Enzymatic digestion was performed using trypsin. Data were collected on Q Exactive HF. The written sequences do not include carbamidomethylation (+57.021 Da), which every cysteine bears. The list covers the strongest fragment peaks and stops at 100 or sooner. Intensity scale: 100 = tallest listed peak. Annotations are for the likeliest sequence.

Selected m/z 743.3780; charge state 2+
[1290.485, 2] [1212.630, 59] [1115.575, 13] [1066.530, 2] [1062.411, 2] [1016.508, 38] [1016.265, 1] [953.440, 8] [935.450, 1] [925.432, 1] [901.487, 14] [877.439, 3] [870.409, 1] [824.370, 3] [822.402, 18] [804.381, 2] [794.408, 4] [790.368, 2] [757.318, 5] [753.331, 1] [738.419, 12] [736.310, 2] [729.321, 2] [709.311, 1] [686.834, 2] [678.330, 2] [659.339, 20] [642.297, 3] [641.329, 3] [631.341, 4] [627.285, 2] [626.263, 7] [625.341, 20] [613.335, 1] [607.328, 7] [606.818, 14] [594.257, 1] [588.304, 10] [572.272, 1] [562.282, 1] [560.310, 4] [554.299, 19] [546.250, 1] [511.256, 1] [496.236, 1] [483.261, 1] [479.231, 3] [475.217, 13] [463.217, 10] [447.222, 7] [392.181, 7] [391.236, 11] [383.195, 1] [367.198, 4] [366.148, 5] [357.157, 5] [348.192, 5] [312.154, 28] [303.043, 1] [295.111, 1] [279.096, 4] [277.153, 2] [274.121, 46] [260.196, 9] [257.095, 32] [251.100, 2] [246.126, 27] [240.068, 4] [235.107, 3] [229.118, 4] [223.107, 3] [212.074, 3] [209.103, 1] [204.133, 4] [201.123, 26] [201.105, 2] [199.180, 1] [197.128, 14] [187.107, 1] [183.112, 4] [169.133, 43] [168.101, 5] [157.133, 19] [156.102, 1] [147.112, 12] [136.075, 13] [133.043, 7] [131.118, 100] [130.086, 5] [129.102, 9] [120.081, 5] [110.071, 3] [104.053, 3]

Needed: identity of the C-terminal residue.
Lysine, symbol K.

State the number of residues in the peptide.
It contains 12 residues.

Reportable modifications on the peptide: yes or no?
None to report.

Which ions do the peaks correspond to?
y1 +K = 147.112, y2 +L = 260.196, y3 +M = 391.236, y4 +Y = 554.299, y5 +A = 625.341, y6 +L = 738.419, y7 +Y = 901.487, y8 +D = 1016.508, y9 +V = 1115.575, y10 +P = 1212.630, y10²⁺ = 606.818, y11²⁺ +C = 686.834, b2 +LC = 274.121, y1-H2O = 129.102, y1-NH3 = 130.086, a2 = 246.126, internal-PVD = 312.154, internal-YLA = 348.192, internal-CPV = 357.157, internal-AYM = 366.148, internal-DYL = 392.181, internal-DYLA = 463.217, internal-PVDY = 475.217, internal-LAYM = 479.231, internal-YLAY = 511.256, internal-PVDYL = 588.304, internal-PVDYLA = 659.339, Imm-M = 104.053, Imm-C(cam) = 133.043, Imm-Y = 136.075

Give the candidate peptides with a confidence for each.
LCPVDYLAYMLK
Reliability: 99%

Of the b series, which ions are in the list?
b2.